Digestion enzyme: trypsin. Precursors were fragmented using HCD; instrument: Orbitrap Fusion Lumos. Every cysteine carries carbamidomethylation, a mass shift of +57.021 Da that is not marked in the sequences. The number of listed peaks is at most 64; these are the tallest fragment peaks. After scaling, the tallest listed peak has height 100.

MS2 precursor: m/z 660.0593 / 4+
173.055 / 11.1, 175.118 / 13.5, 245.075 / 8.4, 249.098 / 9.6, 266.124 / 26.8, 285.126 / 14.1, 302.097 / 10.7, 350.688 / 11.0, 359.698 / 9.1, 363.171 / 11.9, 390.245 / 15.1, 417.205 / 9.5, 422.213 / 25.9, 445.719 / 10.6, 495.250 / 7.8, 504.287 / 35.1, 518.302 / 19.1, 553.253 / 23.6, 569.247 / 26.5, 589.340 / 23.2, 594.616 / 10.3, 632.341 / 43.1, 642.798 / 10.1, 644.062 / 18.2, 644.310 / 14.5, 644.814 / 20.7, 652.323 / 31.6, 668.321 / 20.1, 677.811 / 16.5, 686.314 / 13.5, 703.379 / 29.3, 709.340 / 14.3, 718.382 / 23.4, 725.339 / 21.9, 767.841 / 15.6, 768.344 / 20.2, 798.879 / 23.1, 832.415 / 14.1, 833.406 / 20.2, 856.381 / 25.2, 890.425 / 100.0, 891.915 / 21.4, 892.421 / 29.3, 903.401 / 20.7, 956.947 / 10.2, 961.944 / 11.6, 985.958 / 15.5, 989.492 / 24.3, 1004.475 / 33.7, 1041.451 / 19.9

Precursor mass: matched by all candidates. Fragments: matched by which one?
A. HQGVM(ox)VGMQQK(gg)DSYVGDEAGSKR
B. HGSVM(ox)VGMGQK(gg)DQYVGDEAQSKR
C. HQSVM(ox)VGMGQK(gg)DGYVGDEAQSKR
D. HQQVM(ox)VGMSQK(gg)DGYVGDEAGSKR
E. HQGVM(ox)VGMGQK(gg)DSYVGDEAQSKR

Which one? E, HQGVM(ox)VGMGQK(gg)DSYVGDEAQSKR. Matches among the b and y ions: 14 for A, 12 for B, 13 for C, 4 for D and 25 for E.

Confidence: 95%
Ions assigned:
int. GD 173.055
y1 175.118
int. DE 245.075
b2-NH3 249.098
b2 266.124
b5²⁺ 285.126
int. GDE 302.097
y6-H2O²⁺ 350.688
y6²⁺ 359.698
b7²⁺ 363.171
y3 390.245
y7²⁺ 417.205
b4 422.213
y8²⁺ 445.719
y9²⁺ 495.250
y4 518.302
b5 569.247
y5 589.340
y15³⁺ 594.616
b6 668.321
y12²⁺ 677.811
y6 718.382
b7 725.339
y13²⁺ 798.879
y7 833.406
b8 856.381
y8 890.425
y16²⁺ 956.947
y9 989.492
b10 1041.451